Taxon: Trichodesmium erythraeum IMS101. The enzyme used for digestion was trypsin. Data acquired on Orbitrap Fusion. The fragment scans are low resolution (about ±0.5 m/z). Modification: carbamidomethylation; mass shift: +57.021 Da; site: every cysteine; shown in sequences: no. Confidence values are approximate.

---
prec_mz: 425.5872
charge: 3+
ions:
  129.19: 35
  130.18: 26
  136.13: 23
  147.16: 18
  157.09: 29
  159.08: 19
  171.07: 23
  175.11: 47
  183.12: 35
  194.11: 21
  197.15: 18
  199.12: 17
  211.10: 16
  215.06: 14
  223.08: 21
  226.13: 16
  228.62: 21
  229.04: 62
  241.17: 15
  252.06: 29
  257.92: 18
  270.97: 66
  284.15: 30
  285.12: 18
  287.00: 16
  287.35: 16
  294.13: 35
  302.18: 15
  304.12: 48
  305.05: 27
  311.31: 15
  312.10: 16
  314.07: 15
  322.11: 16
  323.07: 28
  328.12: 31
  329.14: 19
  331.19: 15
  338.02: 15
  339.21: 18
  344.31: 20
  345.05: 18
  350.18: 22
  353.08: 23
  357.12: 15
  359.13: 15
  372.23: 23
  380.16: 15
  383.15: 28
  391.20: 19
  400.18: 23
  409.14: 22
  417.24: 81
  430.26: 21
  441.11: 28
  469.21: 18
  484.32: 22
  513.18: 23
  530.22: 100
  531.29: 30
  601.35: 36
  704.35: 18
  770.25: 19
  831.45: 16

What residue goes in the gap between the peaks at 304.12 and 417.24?
The interval measures 113.12 and matches leucine or isoleucine (L/I), residue mass 113.08.

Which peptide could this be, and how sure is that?
SKPIFTALIER
Assignment confidence: high, 99%

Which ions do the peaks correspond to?
157.09 -> y(1)-H2O or b(3)^2 | 175.11 -> y(1) | 199.12 -> b(2)-NH3 | 287.35 -> b(5)^2 | 304.12 -> y(2) | 400.18 -> y(3)-NH3 | 417.24 -> y(3) | 430.26 -> b(8)^2 | 530.22 -> y(4) or y(9)^2 | 601.35 -> y(5)

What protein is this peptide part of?
Phosphonate ABC transporter, periplasmic phosphonate-binding protein (Tery_0366, Q119I9), residues 204 to 214.